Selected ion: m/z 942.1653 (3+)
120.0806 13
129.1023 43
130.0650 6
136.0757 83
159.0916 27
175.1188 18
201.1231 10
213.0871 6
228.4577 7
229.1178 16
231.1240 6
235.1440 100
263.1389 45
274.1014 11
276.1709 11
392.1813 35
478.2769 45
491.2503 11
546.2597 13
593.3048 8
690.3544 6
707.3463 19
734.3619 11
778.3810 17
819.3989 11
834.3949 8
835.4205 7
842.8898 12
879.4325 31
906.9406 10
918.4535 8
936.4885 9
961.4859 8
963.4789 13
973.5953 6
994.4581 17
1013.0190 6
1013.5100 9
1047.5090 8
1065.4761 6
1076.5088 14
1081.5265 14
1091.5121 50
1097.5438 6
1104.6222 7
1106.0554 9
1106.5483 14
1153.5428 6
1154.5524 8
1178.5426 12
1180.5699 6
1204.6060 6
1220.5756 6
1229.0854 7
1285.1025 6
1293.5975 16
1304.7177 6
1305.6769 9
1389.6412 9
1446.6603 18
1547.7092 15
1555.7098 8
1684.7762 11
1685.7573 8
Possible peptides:
1) RYQVLLSLMLSSQTKDQVTAGAMQR - probable, 90%
Modifications: none | Elemental formula: C120H206N36O38S2 | Theoretical neutral mass: 2823.4735 Da | Precursor mass error: +0.2 ppm | Backbone bonds with an ion: 9 of 24 | From protein: Endonuclease III-like protein 1 (NTHL1, P78549) | Protein positions: 121-145 | Species: Homo sapiens | Measured neutral mass: 2823.474 Da | Stretches of unproven order: R1-L8, L10-S11, S12-Q13, Q17-V18, T19-Q24
Peak identities: 136.0757: imm(Y) | 175.1188: y1 | 1076.5088: y10 | 734.3619: y7 | 936.4885: precursor-NH3+++ | 1305.6769: y12 | 961.4859: y9 | 1104.6222: b9 | 973.5953: b8 | 1204.6060: y11 | 1304.7177: b11
Looks chimeric with: YVEVFKSNNVEMDWVLKHTGPNSPDTANDGFVR (4+, m/z 942.21): 263.1389: b2 | 392.1813: b3 | 478.2769: y4 | 491.2503: b4 | 593.3048: y5 | 707.3463: y6 | 778.3810: y7 | 879.4325: y8 | 994.4581: y9 | 1081.5265: b9 | 1091.5121: y10 | 1178.5426: y11 | 1389.6412: y13 | 1446.6603: y14 | 1547.7092: y15 | 1555.7098: b13 | 1684.7762: y16

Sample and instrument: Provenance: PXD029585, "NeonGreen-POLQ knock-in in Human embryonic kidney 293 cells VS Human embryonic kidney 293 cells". Organism(s): Homo sapiens. The sample: strain: HEK-293T; material: nuclear extract; extract: mNeonGreen-Trap immunoprecipitation. Proteolysis: trypsin. Instrument = Orbitrap Exploris 480; fragmentation = HCD.